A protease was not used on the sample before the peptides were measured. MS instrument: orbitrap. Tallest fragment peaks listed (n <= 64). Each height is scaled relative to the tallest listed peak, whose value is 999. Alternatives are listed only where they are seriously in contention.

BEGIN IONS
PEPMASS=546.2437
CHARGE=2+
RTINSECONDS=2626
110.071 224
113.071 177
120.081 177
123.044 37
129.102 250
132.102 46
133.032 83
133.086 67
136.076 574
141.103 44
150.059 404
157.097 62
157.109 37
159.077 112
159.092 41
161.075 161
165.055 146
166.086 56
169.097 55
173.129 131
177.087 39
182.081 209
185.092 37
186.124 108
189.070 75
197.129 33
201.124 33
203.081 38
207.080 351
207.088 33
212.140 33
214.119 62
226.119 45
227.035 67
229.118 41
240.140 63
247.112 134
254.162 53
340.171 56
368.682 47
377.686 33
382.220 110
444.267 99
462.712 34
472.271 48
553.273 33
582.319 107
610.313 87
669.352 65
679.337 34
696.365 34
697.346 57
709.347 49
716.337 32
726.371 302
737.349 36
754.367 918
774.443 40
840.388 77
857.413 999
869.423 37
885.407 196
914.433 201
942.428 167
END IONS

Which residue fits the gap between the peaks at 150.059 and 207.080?
A difference of 57.021 is observed; it matches glycine (G), residue mass 57.021.

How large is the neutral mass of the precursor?
Result 1090.473 Da; calc: (m/z − 1.00728) × 2.

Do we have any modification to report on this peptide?
No reportable modification.

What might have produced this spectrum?
RAPGPMSGMGM (secure)

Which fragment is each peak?
150.059	y1
207.080	y2
382.220	b4
240.140	b5++
610.313	b6
697.346	b7
754.367	b8
377.686	b8++
885.407	b9
942.428	b10
189.070	y2-H2O
679.337	b7-H2O
340.171	b7-H2O++
368.682	b8-H2O++
462.712	b10-H2O++
582.319	a6
669.352	a7
726.371	a8
857.413	a9
914.433	a10
226.119	APG internal

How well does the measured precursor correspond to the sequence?
Referenced to the computed m/z of 546.2434, the error is +0.6 ppm.

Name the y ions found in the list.
y1 and y2.

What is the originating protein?
Homeobox protein Meis1 (MEIS1, O00470), residues 369 to 379.

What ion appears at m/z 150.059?
m/z 150.059: y1, the last residue (M), charge 1+.